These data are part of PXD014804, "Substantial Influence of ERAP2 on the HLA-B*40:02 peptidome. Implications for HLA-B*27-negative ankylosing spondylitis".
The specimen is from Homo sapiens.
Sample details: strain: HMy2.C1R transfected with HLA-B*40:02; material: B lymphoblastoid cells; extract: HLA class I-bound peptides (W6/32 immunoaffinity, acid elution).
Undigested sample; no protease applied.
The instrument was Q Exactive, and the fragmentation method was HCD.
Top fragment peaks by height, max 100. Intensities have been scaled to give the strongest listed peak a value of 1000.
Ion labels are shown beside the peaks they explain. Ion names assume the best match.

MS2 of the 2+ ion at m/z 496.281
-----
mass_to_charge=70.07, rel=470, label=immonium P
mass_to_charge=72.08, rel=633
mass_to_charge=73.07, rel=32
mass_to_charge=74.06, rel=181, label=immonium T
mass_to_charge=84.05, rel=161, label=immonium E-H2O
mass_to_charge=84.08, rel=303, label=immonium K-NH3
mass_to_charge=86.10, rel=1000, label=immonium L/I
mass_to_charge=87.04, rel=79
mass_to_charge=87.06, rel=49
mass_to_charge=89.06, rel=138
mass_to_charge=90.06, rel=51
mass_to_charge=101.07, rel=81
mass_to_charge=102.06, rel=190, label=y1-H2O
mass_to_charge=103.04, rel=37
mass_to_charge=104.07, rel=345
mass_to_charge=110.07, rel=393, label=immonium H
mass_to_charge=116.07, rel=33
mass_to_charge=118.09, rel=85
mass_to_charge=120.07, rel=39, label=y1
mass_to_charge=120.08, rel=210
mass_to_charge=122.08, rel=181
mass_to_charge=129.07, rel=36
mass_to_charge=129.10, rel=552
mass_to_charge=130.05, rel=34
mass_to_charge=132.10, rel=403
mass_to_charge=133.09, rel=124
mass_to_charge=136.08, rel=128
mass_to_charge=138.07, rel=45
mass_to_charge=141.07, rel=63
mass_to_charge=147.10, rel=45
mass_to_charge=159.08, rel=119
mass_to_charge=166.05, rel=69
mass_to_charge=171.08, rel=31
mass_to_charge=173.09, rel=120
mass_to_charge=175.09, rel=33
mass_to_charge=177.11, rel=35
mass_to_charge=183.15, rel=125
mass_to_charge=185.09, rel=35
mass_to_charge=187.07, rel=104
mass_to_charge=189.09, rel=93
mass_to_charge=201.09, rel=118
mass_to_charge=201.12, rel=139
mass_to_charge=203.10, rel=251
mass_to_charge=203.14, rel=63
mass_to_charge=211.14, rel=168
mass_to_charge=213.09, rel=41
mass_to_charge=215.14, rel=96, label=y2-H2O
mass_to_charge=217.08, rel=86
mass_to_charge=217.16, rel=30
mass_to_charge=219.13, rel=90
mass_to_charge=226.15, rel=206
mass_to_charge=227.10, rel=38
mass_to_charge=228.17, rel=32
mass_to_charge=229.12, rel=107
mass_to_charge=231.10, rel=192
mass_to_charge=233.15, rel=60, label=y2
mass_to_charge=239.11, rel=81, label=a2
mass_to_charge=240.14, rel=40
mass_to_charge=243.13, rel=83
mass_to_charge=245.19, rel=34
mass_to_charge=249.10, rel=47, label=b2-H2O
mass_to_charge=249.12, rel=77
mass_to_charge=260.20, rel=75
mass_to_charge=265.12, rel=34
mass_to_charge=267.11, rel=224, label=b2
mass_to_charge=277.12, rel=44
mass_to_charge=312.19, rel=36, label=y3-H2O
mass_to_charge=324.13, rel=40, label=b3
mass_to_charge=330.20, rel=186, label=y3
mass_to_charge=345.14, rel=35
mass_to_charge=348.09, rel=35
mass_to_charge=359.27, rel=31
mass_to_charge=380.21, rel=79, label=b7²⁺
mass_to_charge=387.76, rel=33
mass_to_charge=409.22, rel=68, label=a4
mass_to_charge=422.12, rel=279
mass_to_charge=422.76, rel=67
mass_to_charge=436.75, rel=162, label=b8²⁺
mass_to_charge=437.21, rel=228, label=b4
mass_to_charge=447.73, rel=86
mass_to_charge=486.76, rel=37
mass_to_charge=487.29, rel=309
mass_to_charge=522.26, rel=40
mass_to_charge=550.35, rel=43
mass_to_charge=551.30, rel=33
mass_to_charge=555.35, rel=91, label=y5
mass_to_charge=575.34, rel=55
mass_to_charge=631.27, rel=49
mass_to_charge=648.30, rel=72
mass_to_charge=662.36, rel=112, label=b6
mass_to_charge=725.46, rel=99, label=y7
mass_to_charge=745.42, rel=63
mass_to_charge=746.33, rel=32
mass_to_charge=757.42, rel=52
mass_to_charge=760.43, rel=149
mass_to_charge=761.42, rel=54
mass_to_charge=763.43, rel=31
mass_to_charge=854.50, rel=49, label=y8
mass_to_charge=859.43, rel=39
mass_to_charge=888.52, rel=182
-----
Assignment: HEGLPKPLT
Estimated probability: 0.99
Also possible: none
Mods: none | Elemental formula: C45H74N12O13 | Monoisotopic mass: 990.5498 Da | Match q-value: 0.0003 | Neutral mass: 990.547 Da | Order not fixed by the main ion series: P5-K6